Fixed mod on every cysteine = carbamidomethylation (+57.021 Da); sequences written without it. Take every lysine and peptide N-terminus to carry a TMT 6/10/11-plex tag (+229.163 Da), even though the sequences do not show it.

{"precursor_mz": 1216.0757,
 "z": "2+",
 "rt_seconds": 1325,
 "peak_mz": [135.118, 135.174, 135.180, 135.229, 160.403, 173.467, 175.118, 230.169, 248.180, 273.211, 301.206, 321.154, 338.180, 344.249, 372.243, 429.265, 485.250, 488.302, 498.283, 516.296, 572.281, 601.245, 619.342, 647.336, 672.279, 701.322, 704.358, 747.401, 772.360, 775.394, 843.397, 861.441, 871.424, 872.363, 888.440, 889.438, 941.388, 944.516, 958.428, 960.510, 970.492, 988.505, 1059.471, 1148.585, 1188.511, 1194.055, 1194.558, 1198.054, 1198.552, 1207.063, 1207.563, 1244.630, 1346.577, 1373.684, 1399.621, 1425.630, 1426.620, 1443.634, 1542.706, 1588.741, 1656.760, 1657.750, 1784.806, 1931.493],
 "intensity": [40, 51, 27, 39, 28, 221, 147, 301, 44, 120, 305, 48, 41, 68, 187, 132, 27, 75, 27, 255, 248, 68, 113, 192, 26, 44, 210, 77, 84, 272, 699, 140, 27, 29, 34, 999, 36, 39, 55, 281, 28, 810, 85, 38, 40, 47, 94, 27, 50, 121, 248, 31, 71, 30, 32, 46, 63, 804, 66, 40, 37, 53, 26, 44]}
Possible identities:
1. AAGSMGANVPGTETDAAESFYR, probability 99%
Elemental formula: C100[13C]4H160N27[15N]O37S
Theoretical neutral mass: 2430.1324 Da
Error: +1.8 ppm
Bonds covered: 20 of 21
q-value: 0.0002
Protein match: Nucleoporin NSP1 (NSP1, G0SBQ3)
Location: 650-671
Protein's organism: Chaetomium thermophilum
Precursor neutral mass: 2430.137 Da
Peaks accounted for: y1 +R = 175.118; y2 +Y = 338.180; y3 +F = 485.250; y4 +S = 572.281; y5 +E = 701.322; y6 +A = 772.360; y7 +A = 843.397; y8 +D = 958.428; y9 +T = 1059.471; y10 +E = 1188.511; y12 +GT = 1346.577; y13 +P = 1443.634; y14 +V = 1542.706; y17 +GAN = 1784.806; b1 +A = 301.206; b2 +A = 372.243; b3 +G = 429.265; b4 +S = 516.296; b5 +M = 647.336; b6 +G = 704.358; b7 +A = 775.394; b8 +N = 889.438; b9 +V = 988.505; b15 = 1588.741; y2-NH3 = 321.154; y13-H2O = 1425.630; y13-NH3 = 1426.620; b4-H2O = 498.283; b8-H2O = 871.424; b9-H2O = 970.492; a1 = 273.211; a2 = 344.249; a4 = 488.302; a5 = 619.342; a7 = 747.401; a8 = 861.441; a9 = 960.510; precursor-H2O++ = 1207.063; precursor-NH3++ = 1207.563; int PGTETD = 601.245; tag ion = 230.169

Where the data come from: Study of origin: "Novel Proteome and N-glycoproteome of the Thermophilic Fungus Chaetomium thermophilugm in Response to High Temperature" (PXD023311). Organism: Thermochaetoides thermophila. Sample details: strain: CGMCC 3.17990; material: mycelium; medium: CCM medium; time: 3 days growth; temperature: 30, 50 and 55 °C mixed in one TMT set; fraction: 10. The sample was digested using trypsin. Data were collected with HCD fragmentation on Q Exactive Plus.